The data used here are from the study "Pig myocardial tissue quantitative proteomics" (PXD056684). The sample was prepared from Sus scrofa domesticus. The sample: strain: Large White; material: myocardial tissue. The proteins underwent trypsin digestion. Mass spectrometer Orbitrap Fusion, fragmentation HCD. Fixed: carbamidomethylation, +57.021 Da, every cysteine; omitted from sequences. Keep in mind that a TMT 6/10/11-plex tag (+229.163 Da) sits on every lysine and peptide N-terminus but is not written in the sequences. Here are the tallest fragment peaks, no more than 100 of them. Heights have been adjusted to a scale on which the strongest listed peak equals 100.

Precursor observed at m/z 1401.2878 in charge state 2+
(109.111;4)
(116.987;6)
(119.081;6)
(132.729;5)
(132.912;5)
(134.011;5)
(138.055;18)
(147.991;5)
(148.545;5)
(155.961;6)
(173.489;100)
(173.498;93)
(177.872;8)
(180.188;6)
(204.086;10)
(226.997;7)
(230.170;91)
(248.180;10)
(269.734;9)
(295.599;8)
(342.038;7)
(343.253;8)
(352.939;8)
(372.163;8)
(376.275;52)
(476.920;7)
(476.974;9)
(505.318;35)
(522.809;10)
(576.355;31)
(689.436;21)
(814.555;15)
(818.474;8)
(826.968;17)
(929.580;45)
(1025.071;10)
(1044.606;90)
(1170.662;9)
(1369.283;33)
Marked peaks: y1 (376.275), y2 (505.318), y3 (576.355), y4 (689.436), y5 (818.474), b1 (343.253), b3 (814.555), b4 (929.580), b5 (1044.606), b11++ (826.968), p-CH4SO++ (1369.283), cleaved tag (230.170)
Candidates: {"LNKDDPIGNINLAM[+15.9949]EIAEK": 0.99}
Chemical formula: C114[13C]12H212N27[15N]3O38S
Theoretical neutral mass: 2800.5613 Da
Explained intensity: 54%
Protein: Actinin alpha 2 (ACTN2, A0A8D1QD64)
Protein's organism: Sus scrofa
Observed mass: 2800.561 Da